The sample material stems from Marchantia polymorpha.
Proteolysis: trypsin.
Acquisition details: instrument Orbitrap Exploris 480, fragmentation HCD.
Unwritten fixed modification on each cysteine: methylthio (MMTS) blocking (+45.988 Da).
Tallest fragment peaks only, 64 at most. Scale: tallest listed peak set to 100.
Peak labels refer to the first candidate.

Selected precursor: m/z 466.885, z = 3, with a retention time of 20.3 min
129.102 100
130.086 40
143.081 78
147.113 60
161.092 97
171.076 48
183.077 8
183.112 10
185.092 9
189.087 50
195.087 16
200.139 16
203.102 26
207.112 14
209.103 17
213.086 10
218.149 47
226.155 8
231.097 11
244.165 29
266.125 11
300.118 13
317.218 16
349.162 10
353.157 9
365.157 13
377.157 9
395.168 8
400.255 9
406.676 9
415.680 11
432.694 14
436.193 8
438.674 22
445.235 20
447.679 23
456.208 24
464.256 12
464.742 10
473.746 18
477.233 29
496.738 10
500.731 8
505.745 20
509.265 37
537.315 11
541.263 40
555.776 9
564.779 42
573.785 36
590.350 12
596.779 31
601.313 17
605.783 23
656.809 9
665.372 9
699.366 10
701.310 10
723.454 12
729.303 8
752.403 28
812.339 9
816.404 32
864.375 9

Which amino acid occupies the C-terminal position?
Residue: lysine (K).

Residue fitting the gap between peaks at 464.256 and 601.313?
The gap equals 137.057 and corresponds to histidine (H), which has a residue mass of 137.059.

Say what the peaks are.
[(147.11, "y1"), (218.15, "y2"), (317.22, "y3"), (464.26, "y4"), (601.31, "y5"), (816.40, "y7"), (477.23, "y8++"), (505.75, "y9++"), (541.26, "y10++"), (605.78, "y11++"), (189.09, "b2"), (129.10, "y1-H2O"), (130.09, "y1-NH3"), (200.14, "y2-H2O"), (400.26, "y4-CH4SO"), (537.32, "y5-CH4SO"), (665.37, "y6-CH4SO"), (752.40, "y7-CH4SO"), (445.24, "y8-CH4SO++"), (473.75, "y9-CH4SO++"), (496.74, "y9-H2O++"), (509.27, "y10-CH4SO++"), (573.79, "y11-CH4SO++"), (596.78, "y11-H2O++"), (171.08, "b2-H2O"), (300.12, "b3-H2O"), (161.09, "a2"), (195.09, "internal GH"), (203.10, "internal TE-CO"), (213.09, "internal TE-H2O"), (231.10, "internal TE"), (266.13, "internal QH"), (353.16, "internal HSQ"), (395.17, "internal EAGH")]

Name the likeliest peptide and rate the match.
STEAGHSQHM(ox)VAK, 0.98

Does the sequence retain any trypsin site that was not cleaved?
None.

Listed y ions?
y1, y2, y3, y4, y5, y7, y8, y9, y10 and y11.